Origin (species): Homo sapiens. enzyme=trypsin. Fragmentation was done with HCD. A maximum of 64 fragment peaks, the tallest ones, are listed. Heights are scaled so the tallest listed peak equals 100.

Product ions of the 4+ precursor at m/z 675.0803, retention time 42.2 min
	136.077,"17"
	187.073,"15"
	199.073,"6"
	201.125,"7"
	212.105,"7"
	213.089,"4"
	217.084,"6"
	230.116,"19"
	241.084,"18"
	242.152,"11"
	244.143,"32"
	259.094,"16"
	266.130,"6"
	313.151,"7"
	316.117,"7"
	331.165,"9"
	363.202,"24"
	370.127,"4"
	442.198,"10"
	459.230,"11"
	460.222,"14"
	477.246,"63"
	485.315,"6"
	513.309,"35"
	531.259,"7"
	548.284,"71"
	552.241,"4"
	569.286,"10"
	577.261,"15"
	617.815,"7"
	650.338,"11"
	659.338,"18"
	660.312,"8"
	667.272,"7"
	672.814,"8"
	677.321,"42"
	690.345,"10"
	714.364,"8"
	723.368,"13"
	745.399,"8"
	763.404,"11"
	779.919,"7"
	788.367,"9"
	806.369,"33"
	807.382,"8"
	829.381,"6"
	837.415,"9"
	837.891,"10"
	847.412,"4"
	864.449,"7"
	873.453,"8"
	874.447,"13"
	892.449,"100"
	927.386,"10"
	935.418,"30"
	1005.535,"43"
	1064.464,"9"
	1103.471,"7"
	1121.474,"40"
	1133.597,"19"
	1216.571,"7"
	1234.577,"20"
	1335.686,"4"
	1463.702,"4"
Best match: KGDLVYSEIQTTQLGEEEEANTSR (0.99)
PTMs: none
Matched intensity: 87%
Backbone bonds with an ion: 16 of 23
Precursor neutral mass: 2696.292 Da
Residues the ladder does not order: K1-V5, Y6-S7, T22-R24
Ions assigned: 892.45 = b8+, 548.28 = y5+, 477.25 = y4+, 1005.54 = b9+, 677.32 = y6+, 1121.47 = y10+, 513.31 = b5+, 806.37 = y7+, 244.14 = y2-H2O+, 935.42 = y8+, 363.20 = y3+, 1234.58 = y11+, 230.12 = y4-H2O++, 1133.60 = b10+, 241.08 = EE-H2O internal, 659.34 = b6-NH3+, 136.08 = Y immonium, 259.09 = EE internal, 187.07 = GE internal, 460.22 = y4-NH3+, 874.45 = b8-H2O+, 723.37 = b13-H2O++, 459.23 = y4-H2O+, 242.15 = IQ internal, 763.40 = b7+, 837.89 = y15-H2O++, 331.17 = QTT internal, 1064.46 = y9+, 788.37 = y7-H2O+, 745.40 = b7-H2O+, 672.81 = y12-H2O++, 660.31 = y6-NH3+, 873.45 = b16-NH3++, 531.26 = y5-NH3+, 864.45 = a8+, 1216.57 = y11-H2O+, 779.92 = b14-H2O++, 316.12 = GEE internal, 617.82 = b11++, 1103.47 = y10-H2O+, 313.15 = QTT-H2O internal, 199.07 = SE-H2O internal, 217.08 = SE internal, 266.13 = y5-NH3++, 485.32 = a5+, 1335.69 = b12+, 552.24 = y10-H2O++, 1463.70 = y13+